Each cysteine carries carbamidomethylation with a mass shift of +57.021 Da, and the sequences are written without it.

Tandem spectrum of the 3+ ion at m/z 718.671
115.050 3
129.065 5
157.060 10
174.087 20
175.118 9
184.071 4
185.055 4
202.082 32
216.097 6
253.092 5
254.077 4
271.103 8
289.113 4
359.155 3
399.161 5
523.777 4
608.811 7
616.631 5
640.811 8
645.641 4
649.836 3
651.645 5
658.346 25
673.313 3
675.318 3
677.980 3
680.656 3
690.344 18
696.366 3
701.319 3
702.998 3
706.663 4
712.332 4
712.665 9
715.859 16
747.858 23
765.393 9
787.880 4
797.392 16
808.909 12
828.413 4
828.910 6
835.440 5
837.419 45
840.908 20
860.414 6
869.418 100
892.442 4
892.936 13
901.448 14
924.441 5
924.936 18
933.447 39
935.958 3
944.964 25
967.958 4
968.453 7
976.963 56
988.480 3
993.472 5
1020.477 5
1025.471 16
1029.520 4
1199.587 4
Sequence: NSSQGSVDVSM[+15.9949]GHSSFISRR, probability 0.99
Modifications: oxidation on M11
Elemental formula: C86H140N30O33S
Monoisotopic mass: 2152.9920 Da
Intensity explained: 83%
Cleavages seen: 11 of 19
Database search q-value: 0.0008
Protein: Forkhead box protein K2 (FOXK2, Q01167)
Location: 59-78
Protein's organism: Homo sapiens
Neutral mass: 2152.991 Da
Residues the ladder does not order: S10-M11, G12-R19
Peak annotations:
115.050 3 ?
129.065 5 ?
157.060 10 ?
174.087 20 a2
175.118 9 y1
184.071 4 b2-H2O
185.055 4 b2-NH3
202.082 32 b2
216.097 6 int(SQ)
253.092 5 ?
254.077 4 ?
271.103 8 b3-H2O
289.113 4 b3
359.155 3 int(GSVD)
399.161 5 b4-H2O
523.777 4 y9++
608.811 7 y11-CH4SO++
616.631 5 ?
640.811 8 y11++
645.641 4 ?
649.836 3 ?
651.645 5 y18+++
658.346 25 y12-CH4SO++
673.313 3 ?
675.318 3 ?
677.980 3 ?
680.656 3 y19+++
690.344 18 y12++
696.366 3 ?
701.319 3 ?
702.998 3 ?
706.663 4 ?
712.332 4 ?
712.665 9 precursor-H2O+++
715.859 16 y13-CH4SO++
747.858 23 y13++
765.393 9 y14-CH4SO++
787.880 4 ?
797.392 16 y14++
808.909 12 y15-CH4SO++
828.413 4 ?
828.910 6 ?
835.440 5 y7-NH3
837.419 45 y16-CH4SO++
840.908 20 y15++
860.414 6 y16-H2O++
869.418 100 y16++
892.442 4 ?
892.936 13 ?
901.448 14 y17-CH4SO++
924.441 5 y17-H2O++
924.936 18 y17-NH3++
933.447 39 y17++
935.958 3 ?
944.964 25 y18-CH4SO++
967.958 4 y18-H2O++
968.453 7 y18-NH3++
976.963 56 y18++
988.480 3 y19-CH4SO++
993.472 5 ?
1020.477 5 y19++
1025.471 16 ?
1029.520 4 y9-NH3
1199.587 4 ?

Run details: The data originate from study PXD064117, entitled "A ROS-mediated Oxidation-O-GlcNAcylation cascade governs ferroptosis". The material is from Homo sapiens. The sample: material: immunoprecipitated FOXK2 protein; extract: FOXK2 immunoprecipitation, S-Trap digest. Cleaved with trypsin. Spectra were recorded on Orbitrap Fusion Lumos using HCD fragmentation.